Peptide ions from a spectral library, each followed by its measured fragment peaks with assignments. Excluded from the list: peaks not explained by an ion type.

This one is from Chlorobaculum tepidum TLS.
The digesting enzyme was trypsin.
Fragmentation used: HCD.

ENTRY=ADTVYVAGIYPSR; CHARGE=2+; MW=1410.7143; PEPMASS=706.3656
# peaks
187.071[7.76] b2;
201.123[7.20] TV internal;
217.082[5.19] DT internal;
235.144[7.51] VY-CO internal;
245.127[8.24] y2-NH3;
263.139[7.43] VY internal;
270.108[39.36] b3-H2O;
288.119[23.29] b3;
342.176[15.66] y3-NH3;
359.204[13.39] y3;
369.177[22.84] b4-H2O;
387.187[10.19] b4;
505.238[5.61] y4-NH3;
522.266[25.88] y4;
635.351[9.86] y5;
692.372[62.55] y6;
763.409[89.99] y7;
862.478[70.26] y8;
1025.541[100.00] y9;
1124.608[10.15] y10
Confidence in the match: high, 99%

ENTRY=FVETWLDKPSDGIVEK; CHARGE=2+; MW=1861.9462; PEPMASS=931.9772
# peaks
219.149[100.00] a2;
247.144[49.22] b2;
258.144[31.28] y2-H2O;
276.156[50.71] y2;
375.225[32.36] y3;
459.226[23.89] b4-H2O;
544.286[20.24] y10++;
545.331[38.47] y5;
844.444[56.33] y8;
972.544[29.37] y9;
1087.561[31.70] y10;
1200.649[34.76] y11
Confidence in the match: high, 99%

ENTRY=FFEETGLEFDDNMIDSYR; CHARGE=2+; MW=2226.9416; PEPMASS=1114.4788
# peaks
267.149[56.35] a2;
277.117[43.16] FE internal;
295.145[50.00] b2;
425.215[42.43] y3;
540.241[36.23] y4;
898.409[62.50] y7;
1013.438[57.71] y8;
1128.462[41.58] y9;
1275.523[100.00] y10;
1404.577[72.56] y11;
1574.678[33.74] y13;
1675.728[55.03] y14
Confidence in the match: high, 99%